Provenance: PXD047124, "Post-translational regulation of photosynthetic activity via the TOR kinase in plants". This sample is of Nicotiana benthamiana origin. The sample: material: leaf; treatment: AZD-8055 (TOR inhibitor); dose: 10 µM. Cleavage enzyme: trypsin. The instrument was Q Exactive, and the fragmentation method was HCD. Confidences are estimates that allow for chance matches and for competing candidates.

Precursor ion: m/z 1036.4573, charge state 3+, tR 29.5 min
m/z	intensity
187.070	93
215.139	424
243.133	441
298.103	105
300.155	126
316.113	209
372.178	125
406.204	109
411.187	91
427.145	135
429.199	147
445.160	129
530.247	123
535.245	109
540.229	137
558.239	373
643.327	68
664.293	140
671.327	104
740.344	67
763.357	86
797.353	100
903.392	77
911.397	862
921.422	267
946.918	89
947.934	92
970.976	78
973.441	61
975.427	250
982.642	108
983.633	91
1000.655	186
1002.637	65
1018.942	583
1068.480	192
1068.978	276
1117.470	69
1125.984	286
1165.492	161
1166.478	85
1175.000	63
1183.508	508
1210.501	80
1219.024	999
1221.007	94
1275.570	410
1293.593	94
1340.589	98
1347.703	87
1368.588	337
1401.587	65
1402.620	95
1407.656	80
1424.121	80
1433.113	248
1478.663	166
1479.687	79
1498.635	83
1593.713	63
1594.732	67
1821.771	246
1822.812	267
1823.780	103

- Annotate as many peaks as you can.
  406.204 (y4), 535.245 (y5 +E), 664.293 (y6 +E), 763.357 (y7 +V), 921.422 (y9 +SA), 1165.492 (y11 +ED), 1293.593 (y12 +K), 1407.656 (y13 +N), 1478.663 (y14 +A), 1593.713 (y15 +D), 797.353 (y15^2), 1821.771 (y17 +PM), 911.397 (y17^2), 946.918 (y18^2 +A), 975.427 (y19^2 +G), 1018.942 (y20^2 +S), 1068.480 (y21^2 +V), 1125.984 (y22^2 +D), 1183.508 (y23^2 +D), 1219.024 (y24^2 +A), 1275.570 (y25^2 +I), 1368.588 (y27^2 +GE), 1433.113 (y28^2 +E), 243.133 (b2 +IE), 372.178 (b3 +E), 429.199 (b4 +G), 558.239 (b5 +E), 671.327 (b6 +I), 1117.470 (y22-NH3^2), 1175.000 (y23-NH3^2), 1210.501 (y24-NH3^2), 1424.121 (y28-H2O^2), 411.187 (b4-H2O), 540.229 (b5-H2O), 215.139 (a2), 530.247 (a5), 643.327 (a6), 187.070 (int EG), 298.103 (int EEG-H2O), 300.155 (int GEI), 316.113 (int EEG), 1068.978 (y21^2 M+1)

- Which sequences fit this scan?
  IEEGEIADDVSGAPMDANKEDSAVEEGSSR [0.99]

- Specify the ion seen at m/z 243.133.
  The signal at m/z 243.133 corresponds to b2, namely the first 2 residues (IE), charge 1+.

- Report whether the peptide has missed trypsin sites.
  Cleavage did not occur after K19; the total is 1.

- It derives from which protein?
  Uncharacterized protein LOC107768853 (LOC107768853, A0AC58TC35, Nicotiana tabacum), residues 90 to 119.

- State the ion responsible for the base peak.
  The peak at m/z 1219.024 is the ion y24^2, which here means the last 24 residues (ADDVSGAPMDANKEDSAVEEGSSR), charge 2+.